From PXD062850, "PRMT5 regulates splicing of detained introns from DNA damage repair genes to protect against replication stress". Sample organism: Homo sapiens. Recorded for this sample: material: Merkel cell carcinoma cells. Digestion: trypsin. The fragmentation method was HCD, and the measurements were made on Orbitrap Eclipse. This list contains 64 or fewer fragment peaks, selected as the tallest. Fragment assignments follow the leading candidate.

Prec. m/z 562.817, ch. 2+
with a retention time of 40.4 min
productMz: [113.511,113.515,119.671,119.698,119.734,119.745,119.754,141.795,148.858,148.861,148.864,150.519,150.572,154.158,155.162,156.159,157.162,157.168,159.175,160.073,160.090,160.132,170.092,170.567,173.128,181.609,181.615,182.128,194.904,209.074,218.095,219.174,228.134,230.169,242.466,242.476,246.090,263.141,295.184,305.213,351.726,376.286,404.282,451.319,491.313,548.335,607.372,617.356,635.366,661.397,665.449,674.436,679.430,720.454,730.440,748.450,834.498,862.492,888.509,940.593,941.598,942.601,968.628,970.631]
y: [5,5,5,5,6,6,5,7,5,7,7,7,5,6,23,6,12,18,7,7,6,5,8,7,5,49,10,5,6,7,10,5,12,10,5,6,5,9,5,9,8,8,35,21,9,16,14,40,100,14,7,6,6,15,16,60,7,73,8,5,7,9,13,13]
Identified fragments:
218.095 → int NM-CO
228.134 → int IN
246.090 → int NM
263.141 → y2
305.213 → whole tag
376.286 → a1
404.282 → b1
491.313 → b2
548.335 → b3
607.372 → a4
617.356 → b4-H2O
635.366 → b4
720.454 → a5
730.440 → b5-H2O
748.450 → b5
834.498 → a6
862.492 → b6
Candidate sequences:
#1 [TMTpro]-VSGSINML [98%]
PTMs: a TMTpro tag on the N-terminus; Elemental formula: C42[13C]7H86N10[15N]2O15S; Theoretical neutral mass: 1123.6232 Da; Intensity explained: 52%; From protein: Small ribosomal subunit protein uS5m (MRPS5, P82675); Species: Homo sapiens; Specificity: one end was not made by the enzyme